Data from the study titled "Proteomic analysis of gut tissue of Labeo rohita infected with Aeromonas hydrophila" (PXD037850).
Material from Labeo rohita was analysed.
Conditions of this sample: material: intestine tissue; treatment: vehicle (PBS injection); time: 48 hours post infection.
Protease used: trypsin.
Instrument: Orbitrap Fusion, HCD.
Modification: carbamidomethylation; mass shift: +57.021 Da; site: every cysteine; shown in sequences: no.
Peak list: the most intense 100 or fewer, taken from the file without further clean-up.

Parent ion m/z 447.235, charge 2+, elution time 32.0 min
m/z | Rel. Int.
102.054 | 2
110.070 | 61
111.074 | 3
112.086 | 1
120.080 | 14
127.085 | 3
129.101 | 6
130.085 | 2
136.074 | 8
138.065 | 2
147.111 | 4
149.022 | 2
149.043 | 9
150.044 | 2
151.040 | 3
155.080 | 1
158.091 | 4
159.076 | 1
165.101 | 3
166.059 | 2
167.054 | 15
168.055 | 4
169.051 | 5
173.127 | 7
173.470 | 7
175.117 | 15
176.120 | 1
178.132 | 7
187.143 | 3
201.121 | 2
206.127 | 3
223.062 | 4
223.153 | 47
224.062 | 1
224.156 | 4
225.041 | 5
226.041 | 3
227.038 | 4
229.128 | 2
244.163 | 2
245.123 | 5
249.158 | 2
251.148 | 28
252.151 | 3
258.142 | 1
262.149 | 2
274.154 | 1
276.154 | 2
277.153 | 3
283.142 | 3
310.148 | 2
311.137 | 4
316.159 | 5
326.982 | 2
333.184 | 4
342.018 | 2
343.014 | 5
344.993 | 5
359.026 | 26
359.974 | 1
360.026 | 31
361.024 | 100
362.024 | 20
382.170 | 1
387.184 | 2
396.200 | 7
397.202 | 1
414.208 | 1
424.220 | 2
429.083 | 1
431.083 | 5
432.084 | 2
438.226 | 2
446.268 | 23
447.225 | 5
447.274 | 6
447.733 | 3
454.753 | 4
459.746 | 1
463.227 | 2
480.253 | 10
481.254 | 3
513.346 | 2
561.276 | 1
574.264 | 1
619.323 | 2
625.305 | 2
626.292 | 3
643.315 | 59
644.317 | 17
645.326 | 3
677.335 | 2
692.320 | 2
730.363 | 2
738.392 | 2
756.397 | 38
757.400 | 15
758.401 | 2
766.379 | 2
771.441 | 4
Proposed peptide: HLYFASR
Estimated confidence: 99%
Theoretical neutral mass: 892.4555 Da
Matched intensity: 51%
Bond coverage: 6 of 6
Measured neutral mass: 892.455 Da
Order not fixed by the main ion series: none
Identified fragments:
- y(1) +R, 175.117
- y(2) +S, 262.149
- y(3) +A, 333.184
- y(4) +F, 480.253
- y(5) +Y, 643.315
- y(6) +L, 756.397
- b(2) +HL, 251.148
- b(3) +Y, 414.208
- b(4) +F, 561.276
- y(1)-NH3, 158.091
- y(2)-NH3, 245.123
- y(3)-NH3, 316.159
- y(4)-NH3, 463.227
- y(5)-H2O, 625.305
- y(5)-NH3, 626.292
- y(6)-H2O, 738.392
- b(3)-H2O, 396.200
- a(2), 223.153
- prec-H2O++, 438.226
- internal AS, 159.076
- internal LY-CO, 249.158
- internal LY, 277.153
- internal YF-CO, 283.142
- internal YF, 311.137
- internal YFA, 382.170
- internal LYF, 424.220
- immonium H, 110.070
- immonium R-NH3, 112.086
- immonium F, 120.080
- immonium Y, 136.074
- immonium H M+1, 111.074
- y(1) M+1, 176.120
- a(2) M+1, 224.156
- b(2) M+1, 252.151
- b(3)-H2O M+1, 397.202
- y(4) M+1, 481.254
- y(5) M+1, 644.317
- y(5) M+2, 645.326
- y(6) M+1, 757.400
- y(6) M+2, 758.401